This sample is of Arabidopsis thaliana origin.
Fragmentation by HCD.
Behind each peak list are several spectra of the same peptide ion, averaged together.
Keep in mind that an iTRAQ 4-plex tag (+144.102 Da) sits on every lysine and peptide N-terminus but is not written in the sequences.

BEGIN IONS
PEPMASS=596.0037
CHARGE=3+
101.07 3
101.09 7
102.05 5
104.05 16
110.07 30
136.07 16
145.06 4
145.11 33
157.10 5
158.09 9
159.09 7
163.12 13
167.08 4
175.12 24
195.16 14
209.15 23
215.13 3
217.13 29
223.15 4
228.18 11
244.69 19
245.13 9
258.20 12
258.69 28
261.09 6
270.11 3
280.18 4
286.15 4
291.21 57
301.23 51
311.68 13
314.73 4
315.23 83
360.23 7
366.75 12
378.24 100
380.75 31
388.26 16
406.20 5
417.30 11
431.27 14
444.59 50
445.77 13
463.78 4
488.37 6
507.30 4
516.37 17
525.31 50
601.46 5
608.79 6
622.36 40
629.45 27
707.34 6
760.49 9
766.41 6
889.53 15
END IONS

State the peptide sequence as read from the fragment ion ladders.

Precursor record: m/z 596.0037 | charge 3+ | neutral mass 1784.989 Da.

The y series goes from the C-terminus, and its starting value is water plus a proton (19.018):
y1 291.21: +272.19 = K(+144.10)
y2 378.24: +87.03 = S
y3 525.31: +147.07 = F
y4 622.36: +97.05 = P
y6 766.41: +144.05 = possibly G + S (order not shown)
Last y ion to MH+: 1019.59 = residues left unassigned

The b ladder begins at 1.007 (a proton) and is read from the N-terminus:
b1 417.30: +416.29 = K(+144.10) with the terminal +144.10
b2 516.37: +99.07 = V
b3 629.45: +113.08 = L/I
b4 760.49: +131.04 = M
b5 889.53: +129.04 = E

Between the cleavages of b 889.53 and y 766.41, by the precursor mass: 131.06 = M

These singly charged ions give only part of the sequence: KVLMEM[gap 144.05]PFSK. Read L as L or I.

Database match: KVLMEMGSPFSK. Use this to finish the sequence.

GS accounts for the 144.05 gap (calc. 144.053).
The whole peptide comes to 1784.989 Da, against 1784.989 measured.

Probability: 99%
What each peak is: 291.21 [y1]; 378.24 [y2]; 525.31 [y3]; 622.36 [y4]; 311.68 [y4++]; 766.41 [y6]; 417.30 [b1]; 209.15 [b1++]; 516.37 [b2]; 258.69 [b2++]; 629.45 [b3]; 315.23 [b3++]; 760.49 [b4]; 380.75 [b4++]; 889.53 [b5]; 360.23 [y2-H2O]; 507.30 [y3-H2O]; 488.37 [a2]; 601.46 [a3]; 145.06 [int(GS)]; 217.13 [int(LM-CO)]; 245.13 [int(LM)]; 261.09 [int(ME)]; 102.05 [imm(E)]; 104.05 [imm(M)]; 145.11 [cleaved tag]